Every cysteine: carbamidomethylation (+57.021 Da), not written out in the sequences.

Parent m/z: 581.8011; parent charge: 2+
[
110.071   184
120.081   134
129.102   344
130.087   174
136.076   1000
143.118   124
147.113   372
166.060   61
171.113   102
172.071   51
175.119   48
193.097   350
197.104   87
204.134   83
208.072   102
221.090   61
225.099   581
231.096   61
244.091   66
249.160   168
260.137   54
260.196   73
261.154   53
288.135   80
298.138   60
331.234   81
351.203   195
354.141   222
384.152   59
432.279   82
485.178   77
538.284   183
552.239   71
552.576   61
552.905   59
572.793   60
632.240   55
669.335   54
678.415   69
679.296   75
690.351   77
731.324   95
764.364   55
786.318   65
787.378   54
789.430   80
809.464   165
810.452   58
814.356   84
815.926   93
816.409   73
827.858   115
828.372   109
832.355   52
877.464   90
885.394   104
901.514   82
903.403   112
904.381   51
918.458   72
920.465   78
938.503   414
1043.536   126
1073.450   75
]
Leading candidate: SHEMFVTAIK
Posterior probability: 99%
Modified residues: none | Error: +2.1 ppm | Taxon: Mus musculus | Order taken from the database: none
Annotation: 225.099 is b2, 938.503 is y8, 147.113 is y1, 129.102 is y1-H2O, 354.141 is b3, 110.071 is imm H, 538.284 is y9++, 130.087 is y1-NH3, 809.464 is y7, 120.081 is imm F, 903.403 is b8, 885.394 is b8-H2O, 731.324 is b6, 197.104 is a2, 814.356 is b7-H2O, 432.279 is y4, 331.234 is y3, 485.178 is b4, 260.196 is y2, 678.415 is y6, 572.793 is p-H2O++, 632.240 is b5, 832.355 is b7

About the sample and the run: Species of origin: Mus musculus. Recorded for this sample: material: primary myoblasts; genotype: floxed control (Tnf flox); time: 2 days differentiation; extract: cytoplasmic protein fraction. Peptides were produced with trypsin as the protease. Setup: Orbitrap Exploris 480, HCD.